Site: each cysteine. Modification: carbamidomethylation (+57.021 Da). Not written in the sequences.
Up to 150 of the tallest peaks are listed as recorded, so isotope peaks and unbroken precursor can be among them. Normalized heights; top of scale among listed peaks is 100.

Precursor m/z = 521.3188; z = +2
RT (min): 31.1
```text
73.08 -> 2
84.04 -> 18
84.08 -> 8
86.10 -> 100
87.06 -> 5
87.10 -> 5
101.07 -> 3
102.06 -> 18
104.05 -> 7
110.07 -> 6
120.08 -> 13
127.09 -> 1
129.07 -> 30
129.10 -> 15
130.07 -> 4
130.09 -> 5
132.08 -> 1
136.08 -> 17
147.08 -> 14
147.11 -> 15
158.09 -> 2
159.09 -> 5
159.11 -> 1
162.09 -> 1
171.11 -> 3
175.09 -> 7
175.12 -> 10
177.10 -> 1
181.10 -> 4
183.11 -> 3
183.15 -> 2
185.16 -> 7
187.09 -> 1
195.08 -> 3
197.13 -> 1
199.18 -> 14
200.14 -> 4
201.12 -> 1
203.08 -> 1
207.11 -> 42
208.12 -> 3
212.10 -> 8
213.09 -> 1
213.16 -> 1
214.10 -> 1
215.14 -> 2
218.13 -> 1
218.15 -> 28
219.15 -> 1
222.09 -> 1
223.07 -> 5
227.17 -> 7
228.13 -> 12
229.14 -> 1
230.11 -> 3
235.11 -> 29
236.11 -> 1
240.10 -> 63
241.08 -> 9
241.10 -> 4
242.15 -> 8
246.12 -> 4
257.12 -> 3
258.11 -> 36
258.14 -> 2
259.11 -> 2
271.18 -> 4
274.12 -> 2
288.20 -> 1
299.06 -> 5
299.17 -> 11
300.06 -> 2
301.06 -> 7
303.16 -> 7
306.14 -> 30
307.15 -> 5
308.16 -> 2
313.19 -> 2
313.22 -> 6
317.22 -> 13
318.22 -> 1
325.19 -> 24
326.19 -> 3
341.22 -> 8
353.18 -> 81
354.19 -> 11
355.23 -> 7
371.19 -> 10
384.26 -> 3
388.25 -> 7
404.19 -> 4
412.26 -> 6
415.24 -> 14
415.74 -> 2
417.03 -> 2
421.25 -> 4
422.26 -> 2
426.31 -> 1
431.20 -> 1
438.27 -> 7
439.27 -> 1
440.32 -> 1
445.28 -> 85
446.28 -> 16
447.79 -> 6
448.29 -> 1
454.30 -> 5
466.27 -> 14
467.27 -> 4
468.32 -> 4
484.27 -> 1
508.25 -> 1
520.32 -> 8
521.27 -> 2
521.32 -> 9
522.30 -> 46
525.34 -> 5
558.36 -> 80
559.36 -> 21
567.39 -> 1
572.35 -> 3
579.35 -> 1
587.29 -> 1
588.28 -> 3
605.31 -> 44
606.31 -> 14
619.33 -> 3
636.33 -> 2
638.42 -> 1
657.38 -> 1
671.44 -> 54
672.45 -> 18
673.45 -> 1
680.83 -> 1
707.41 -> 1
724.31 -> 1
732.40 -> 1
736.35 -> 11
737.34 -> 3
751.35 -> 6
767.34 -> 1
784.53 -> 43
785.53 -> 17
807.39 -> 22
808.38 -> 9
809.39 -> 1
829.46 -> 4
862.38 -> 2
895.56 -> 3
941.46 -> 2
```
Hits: {"EQLLIGAVAK": "99%"}
Modifications: none | Elemental formula: C47H84N12O14 | Precursor mass error: +0.0 ppm | Cleavages seen: 8 of 9 | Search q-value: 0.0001 | From protein: T-complex protein 1 subunit eta (NEZAVI_LOCUS1167, A0A9P0DZX5)
Peak identities: 84.04 immonium E-H2O, 84.08 immonium K-NH3, 86.10 immonium L/I, 87.10 immonium L/I isotope, 101.07 immonium Q, 102.06 a1, 129.07 GA internal, 129.10 y1-H2O, 130.07 GA internal isotope, 130.09 y1-NH3, 147.11 y1, 171.11 IG internal, 199.18 LL-CO internal, 200.14 y2-H2O, 201.12 y2-NH3, 218.15 y2, 219.15 y2 isotope, 227.17 LL internal, 228.13 GAV internal, 229.14 GAV internal isotope, 230.11 a2, 240.10 b2-H2O, 241.08 b2-NH3, 241.10 b2-H2O isotope, 242.15 QL internal, 258.11 b2, 259.11 b2 isotope, 299.17 GAVA internal, 317.22 y3, 318.22 y3 isotope, 341.22 IGAV internal, 353.18 b3-H2O, 354.19 b3-H2O isotope, 355.23 QLL internal, 371.19 b3, 388.25 y4, 445.28 y5, 446.28 y5 isotope, 466.27 b4-H2O, 467.27 b4-H2O isotope, 468.32 QLLI internal, 484.27 b4, 558.36 y6, 559.36 y6 isotope, 579.35 b5-H2O, 671.44 y7, 672.45 y7 isotope, 673.45 y7 2nd isotope, 707.41 b7-H2O, 784.53 y8, 785.53 y8 isotope, 895.56 y9-NH3

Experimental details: Sample species: Nezara viridula. Salivary gland proteomes of two phytophagous stink bugs, the invasive brown marmorated stink bug and the native southern green stink bug, were characterised by LC-MS/MS to compare salivary protein functions relevant to plant-insect interactions. This part of the dataset holds the southern green stink bug sample. Recorded for this sample: material: salivary glands; sex and stage: mature female; extract: soluble protein extract, trypsin digest. Protease for the digest: trypsin. Analysis was carried out on Q Exactive Plus.